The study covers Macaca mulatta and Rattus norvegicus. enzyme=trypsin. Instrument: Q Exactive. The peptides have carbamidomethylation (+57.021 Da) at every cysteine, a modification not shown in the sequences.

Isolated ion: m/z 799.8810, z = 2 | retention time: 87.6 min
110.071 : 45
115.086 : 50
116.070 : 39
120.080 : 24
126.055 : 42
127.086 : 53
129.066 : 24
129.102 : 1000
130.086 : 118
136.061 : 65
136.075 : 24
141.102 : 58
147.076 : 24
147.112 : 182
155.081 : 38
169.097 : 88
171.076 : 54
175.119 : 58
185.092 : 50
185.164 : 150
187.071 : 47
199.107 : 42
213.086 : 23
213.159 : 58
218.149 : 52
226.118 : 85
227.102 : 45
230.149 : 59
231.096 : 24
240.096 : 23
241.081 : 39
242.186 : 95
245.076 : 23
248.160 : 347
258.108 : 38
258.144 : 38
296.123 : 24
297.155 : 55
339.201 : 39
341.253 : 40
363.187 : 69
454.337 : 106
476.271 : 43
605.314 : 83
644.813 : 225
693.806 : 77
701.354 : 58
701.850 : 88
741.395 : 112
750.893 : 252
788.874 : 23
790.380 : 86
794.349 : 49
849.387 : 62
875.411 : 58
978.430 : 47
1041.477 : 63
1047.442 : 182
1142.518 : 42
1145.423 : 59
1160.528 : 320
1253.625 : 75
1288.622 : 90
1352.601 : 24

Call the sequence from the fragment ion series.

Precursor record: m/z 799.8810 | charge 2+ | neutral mass 1597.747 Da.

Here is the y series, read from the C-terminus and starting from water plus a proton (19.018):
y1 147.112: +128.094 = K
y2 248.160: +101.048 = T
y3 363.187: +115.027 = D
y4 476.271: +113.084 = L/I
y5 605.314: +129.043 = E
y7 849.387: +244.073 = perhaps D + E, or M(+15.99) + P (order unknown)
y8 978.430: +129.043 = E
y9 1145.423: +166.993 = S(+79.97)
The whole peptide (MH+) lies 453.33 above the last y ion, matching a gap that this step does not resolve

b fragments, read from the N-terminus, starting with one proton (1.007):
b2 213.159: +212.152 = perhaps L/I + V (order unknown)
b3 341.253: +128.094 = K
b4 454.337: +113.084 = L/I

What the steps support is [212.152 Da]KLS(ph)E[244.073 Da]ELDTK; they leave the rest open. I and L are not distinguished.

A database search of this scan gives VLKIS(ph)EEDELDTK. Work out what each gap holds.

- VL: calculated 212.152, observed 212.152
- ED: calculated 244.070, observed 244.073
Its calculated mass is 1597.749 Da, and the precursor gives 1597.747.

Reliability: firm, 99%
Assignments: 129.10 = y1-H2O, 130.09 = y1-NH3, 147.11 = y1, 185.16 = a2, 213.16 = b2, 230.15 = y2-H2O, 242.19 = int(LK), 245.08 = int(ED), 248.16 = y2, 341.25 = b3, 363.19 = y3, 454.34 = b4, 476.27 = y4, 605.31 = y5, 644.81 = y11-H3PO4++, 693.81 = y11++, 701.35 = y12-H3PO4++, 701.85 = y12-H3PO4++ 13C, 750.89 = p-H3PO4++, 849.39 = y7, 978.43 = y8, 1047.44 = y9-H3PO4, 1145.42 = y9, 1160.53 = y10-H3PO4, 1253.63 = b11-H3PO4, 1288.62 = y11-H3PO4